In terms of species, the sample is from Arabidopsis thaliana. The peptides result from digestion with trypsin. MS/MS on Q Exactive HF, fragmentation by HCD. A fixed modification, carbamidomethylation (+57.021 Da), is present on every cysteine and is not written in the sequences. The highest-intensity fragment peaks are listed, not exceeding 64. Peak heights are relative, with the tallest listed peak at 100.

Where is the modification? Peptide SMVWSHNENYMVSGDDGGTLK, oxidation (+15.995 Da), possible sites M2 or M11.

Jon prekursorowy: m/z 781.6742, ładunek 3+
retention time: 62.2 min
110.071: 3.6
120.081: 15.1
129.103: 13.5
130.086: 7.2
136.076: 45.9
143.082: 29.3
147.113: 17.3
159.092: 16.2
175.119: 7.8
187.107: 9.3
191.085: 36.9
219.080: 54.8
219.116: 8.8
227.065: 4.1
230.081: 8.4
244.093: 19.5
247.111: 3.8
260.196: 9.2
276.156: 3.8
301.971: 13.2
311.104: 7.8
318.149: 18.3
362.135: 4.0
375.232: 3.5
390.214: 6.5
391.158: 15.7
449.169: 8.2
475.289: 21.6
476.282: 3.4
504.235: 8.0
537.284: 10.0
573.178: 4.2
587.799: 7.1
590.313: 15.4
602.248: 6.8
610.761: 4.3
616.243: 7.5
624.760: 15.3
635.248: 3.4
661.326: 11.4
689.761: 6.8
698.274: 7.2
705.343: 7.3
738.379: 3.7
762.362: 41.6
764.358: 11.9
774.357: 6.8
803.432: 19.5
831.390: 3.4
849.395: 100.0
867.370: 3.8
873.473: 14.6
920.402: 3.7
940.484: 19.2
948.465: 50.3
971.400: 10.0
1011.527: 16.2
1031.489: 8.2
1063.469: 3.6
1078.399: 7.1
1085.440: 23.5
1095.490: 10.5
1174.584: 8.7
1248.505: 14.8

Modification site M11, peptide SMVWSHNENYM[+15.9949]VSGDDGGTLK. The ion evidence from b_2 at 219.080, b_3 at 318.149 and b_9 at 1085.440 matches a modified M11 and not a modification on M2.

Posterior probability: 99%
Matched peaks: y_1 147.11, y_2 260.20, y_5 475.29, y_6 590.31, y_7 705.34, y_8 762.36, y_9 849.40, y_10 948.47, y_11 1095.49, y_17++ 920.40, b_2 219.08, b_3 318.15, b_4 504.24, b_8 971.40, b_9 1085.44, b_10 1248.51, b_10++ 624.76, b_11++ 698.27, y_1-H2O 129.10, y_1-NH3 130.09, y_9-H2O 831.39, b_10-NH3++ 616.24, b_11-NH3++ 689.76, a_2 191.09, internal VS 187.11, internal M[+15.9949]V-CO 219.12, internal NE 244.09, internal M[+15.9949]V 247.11, internal YM[+15.9949] 311.10, Imm-H 110.07, Imm-Y 136.08, Imm-W 159.09